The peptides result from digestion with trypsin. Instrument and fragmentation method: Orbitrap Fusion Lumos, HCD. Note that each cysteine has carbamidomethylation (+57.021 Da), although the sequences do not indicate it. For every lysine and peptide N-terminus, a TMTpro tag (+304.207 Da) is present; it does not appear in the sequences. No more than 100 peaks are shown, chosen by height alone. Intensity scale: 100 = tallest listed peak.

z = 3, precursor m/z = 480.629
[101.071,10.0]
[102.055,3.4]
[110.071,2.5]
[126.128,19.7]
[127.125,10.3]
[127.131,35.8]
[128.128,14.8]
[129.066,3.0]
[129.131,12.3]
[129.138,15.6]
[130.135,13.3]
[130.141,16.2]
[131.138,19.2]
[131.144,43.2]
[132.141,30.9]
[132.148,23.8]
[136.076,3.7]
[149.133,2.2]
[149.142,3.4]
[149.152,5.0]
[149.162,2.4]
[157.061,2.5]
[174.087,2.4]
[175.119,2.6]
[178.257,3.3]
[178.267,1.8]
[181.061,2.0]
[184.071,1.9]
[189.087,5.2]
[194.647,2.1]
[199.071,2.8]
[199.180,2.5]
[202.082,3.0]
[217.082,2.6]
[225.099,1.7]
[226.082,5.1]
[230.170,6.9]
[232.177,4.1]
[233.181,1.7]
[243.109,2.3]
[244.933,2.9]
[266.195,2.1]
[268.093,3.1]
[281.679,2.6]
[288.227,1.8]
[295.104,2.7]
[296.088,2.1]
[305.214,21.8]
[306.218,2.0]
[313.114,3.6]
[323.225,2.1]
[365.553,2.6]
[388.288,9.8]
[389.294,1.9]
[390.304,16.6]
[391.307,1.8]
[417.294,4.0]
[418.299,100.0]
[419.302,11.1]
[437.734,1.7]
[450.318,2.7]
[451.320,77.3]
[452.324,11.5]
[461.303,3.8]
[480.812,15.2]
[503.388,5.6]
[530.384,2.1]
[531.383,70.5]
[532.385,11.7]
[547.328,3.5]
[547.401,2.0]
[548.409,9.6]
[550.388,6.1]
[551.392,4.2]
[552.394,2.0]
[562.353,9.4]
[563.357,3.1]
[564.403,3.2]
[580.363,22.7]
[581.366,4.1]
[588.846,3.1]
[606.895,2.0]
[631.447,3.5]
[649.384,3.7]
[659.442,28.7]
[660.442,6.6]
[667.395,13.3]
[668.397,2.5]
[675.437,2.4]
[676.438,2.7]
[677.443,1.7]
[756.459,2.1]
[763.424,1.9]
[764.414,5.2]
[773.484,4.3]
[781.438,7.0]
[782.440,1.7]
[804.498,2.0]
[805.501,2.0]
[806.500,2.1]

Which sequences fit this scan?
- LLQNSEK (prob. 99%)

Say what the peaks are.
immonium Q (101.071), immonium E (102.055), reporter ion (126.128), reporter ion (127.125), reporter ion (127.131), reporter ion (128.128), reporter ion (129.131), reporter ion (129.138), reporter ion (130.135), reporter ion (130.141), reporter ion (131.138), reporter ion (131.144), reporter ion (132.141), reporter ion (132.148), internal-NS-CO (174.087), internal-NS-H2O (184.071), internal-SE-CO (189.087), internal-SE-H2O (199.071), internal-NS (202.082), internal-SE (217.082), internal-QN (243.109), y(2)-H2O²⁺ (281.679), whole tag (305.214), whole tag M+1 (306.218), a(1) (390.304), a(1) M+1 (391.307), b(1) (418.299), b(1) M+1 (419.302), y(1) (451.320), y(1) M+1 (452.324), a(2) (503.388), b(2) (531.383), b(2) M+1 (532.385), y(2)-H2O (562.353), y(2)-H2O M+1 (563.357), y(2) (580.363), y(2) M+1 (581.366), a(3) (631.447), y(3)-H2O (649.384), b(3) (659.442), b(3) M+1 (660.442), y(3) (667.395), y(3) M+1 (668.397), b(4)-NH3 (756.459), y(4)-H2O (763.424), y(4)-NH3 (764.414), b(4) (773.484), y(4) (781.438), y(4) M+1 (782.440)

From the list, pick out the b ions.
b1, b2, b3 and b4.

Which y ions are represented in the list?
y1, y2, y3 and y4.

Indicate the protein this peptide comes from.
Titin (Ttn, A2ASS6), residues 32457 to 32463.